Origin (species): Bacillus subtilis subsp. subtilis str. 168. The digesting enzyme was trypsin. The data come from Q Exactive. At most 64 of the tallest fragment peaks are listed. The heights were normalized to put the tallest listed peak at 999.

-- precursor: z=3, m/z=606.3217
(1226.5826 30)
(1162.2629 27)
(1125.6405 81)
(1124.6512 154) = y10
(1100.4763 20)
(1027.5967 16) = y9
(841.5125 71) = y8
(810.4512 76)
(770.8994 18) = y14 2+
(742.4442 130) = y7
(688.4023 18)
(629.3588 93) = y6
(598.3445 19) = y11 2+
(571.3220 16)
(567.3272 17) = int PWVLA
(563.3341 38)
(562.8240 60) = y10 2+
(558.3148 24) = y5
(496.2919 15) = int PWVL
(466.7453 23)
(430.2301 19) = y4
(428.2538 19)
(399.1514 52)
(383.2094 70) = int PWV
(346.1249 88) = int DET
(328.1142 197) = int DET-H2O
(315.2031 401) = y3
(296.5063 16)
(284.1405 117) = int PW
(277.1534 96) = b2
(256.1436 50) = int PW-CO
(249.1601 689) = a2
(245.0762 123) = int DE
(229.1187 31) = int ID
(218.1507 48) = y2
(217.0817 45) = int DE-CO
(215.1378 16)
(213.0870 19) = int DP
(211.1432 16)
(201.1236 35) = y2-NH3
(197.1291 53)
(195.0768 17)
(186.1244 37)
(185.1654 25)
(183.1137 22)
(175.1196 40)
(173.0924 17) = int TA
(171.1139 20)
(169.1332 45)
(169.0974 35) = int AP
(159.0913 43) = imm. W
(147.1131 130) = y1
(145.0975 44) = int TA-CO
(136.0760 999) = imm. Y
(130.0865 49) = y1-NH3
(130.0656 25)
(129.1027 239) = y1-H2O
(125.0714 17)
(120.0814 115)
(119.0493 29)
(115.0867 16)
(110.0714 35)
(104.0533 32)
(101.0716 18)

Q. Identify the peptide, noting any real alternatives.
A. YIDETAPWVLAKDPAK [99%]

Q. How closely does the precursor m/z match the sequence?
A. Calculated m/z 606.3208 implies an error of +1.4 ppm.

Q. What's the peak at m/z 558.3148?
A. The ion at m/z 558.3148 is y5, corresponding to the last 5 residues (KDPAK), charge 1+.